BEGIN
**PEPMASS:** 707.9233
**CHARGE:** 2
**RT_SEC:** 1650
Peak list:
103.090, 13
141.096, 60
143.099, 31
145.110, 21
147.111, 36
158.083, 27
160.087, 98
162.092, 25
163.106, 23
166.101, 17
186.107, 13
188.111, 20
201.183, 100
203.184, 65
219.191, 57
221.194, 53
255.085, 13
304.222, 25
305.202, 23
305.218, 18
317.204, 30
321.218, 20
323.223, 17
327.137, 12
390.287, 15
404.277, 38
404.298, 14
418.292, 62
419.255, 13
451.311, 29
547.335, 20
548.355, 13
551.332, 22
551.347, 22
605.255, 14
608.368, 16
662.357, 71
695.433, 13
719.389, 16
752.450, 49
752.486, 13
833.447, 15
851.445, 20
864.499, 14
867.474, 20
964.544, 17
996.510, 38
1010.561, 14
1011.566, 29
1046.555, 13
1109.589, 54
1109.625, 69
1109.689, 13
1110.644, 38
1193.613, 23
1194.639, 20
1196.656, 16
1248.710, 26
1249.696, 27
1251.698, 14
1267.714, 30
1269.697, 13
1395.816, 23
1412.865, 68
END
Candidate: (itraq8)-VFGNEIK(itraq8)
ID confidence: strong, 90%
Modifications: an iTRAQ 8-plex tag on the N-terminus and an iTRAQ 8-plex tag on K7
Precursor error: -8.5 ppm
Explained intensity: 11%
Bonds covered: 5 of 6
Organism: Mus musculus
Explained peaks:
404.28	b1
451.31	y1
1011.57	y6
551.35	b2
851.45	b5
964.54	b6
608.37	b3
833.45	b5-H2O
864.50	y5

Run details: Sampled organism(s): Mus musculus. The digesting enzyme was trypsin. Which instrument? TripleTOF 5600.